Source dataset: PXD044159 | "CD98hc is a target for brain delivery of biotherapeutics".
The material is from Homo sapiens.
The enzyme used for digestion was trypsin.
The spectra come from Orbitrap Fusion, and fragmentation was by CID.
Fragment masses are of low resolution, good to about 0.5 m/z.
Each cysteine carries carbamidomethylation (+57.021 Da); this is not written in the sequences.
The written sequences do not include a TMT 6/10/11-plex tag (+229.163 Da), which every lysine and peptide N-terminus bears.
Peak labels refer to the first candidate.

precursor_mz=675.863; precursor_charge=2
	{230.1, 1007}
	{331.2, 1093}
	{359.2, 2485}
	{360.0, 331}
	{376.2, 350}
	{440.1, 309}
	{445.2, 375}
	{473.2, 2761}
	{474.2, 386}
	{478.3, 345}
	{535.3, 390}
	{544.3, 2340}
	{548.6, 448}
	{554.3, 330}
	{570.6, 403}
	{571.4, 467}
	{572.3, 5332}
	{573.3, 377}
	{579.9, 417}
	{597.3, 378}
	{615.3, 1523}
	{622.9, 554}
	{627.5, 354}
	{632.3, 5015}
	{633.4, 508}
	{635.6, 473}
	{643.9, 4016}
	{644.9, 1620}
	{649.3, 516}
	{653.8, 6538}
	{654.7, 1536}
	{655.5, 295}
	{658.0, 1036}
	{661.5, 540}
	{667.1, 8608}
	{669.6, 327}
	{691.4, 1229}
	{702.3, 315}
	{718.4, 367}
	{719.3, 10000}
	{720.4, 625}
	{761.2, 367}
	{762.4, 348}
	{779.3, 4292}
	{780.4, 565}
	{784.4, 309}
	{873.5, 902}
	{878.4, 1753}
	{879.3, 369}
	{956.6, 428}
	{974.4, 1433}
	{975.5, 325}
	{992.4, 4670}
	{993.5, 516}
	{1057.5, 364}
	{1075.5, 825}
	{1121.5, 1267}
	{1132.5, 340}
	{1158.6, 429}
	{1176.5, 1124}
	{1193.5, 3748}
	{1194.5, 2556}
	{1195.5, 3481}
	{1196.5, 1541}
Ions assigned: 478.3 [y4], 535.3 [y5 +G], 632.3 [y6 +P], 779.3 [y7 +F], 878.4 [y8 +V], 992.4 [y9 +N], 359.2 [b1 +E], 473.2 [b2 +N], 572.3 [b3 +V], 719.3 [b4 +F], 873.5 [b6 +PG], 974.4 [b7 +T], 1075.5 [b8 +T], 1176.5 [b9 +T], 615.3 [y6-NH3], 554.3 [b3-H2O], 702.3 [b4-NH3], 956.6 [b7-H2O], 1057.5 [b8-H2O], 1158.6 [b9-H2O], 331.2 [a1], 445.2 [a2], 544.3 [a3], 691.4 [a4], 667.1 [p-H2O^2+], 474.2 [b2 M+1], 573.3 [b3 M+1], 633.4 [y6 M+1], 720.4 [b4 M+1], 780.4 [y7 M+1], 879.3 [y8 M+1], 993.5 [y9 M+1]
Call: ENVFPGTTTR
Assignment confidence: 99%
Other contenders: none
Mods: only the fixed ones; Calculated monoisotopic mass: 1349.7142 Da; Protein: Protein kinase C gamma type (PRKCG, P05129); Taxon: Homo sapiens; Observed mass: 1349.711 Da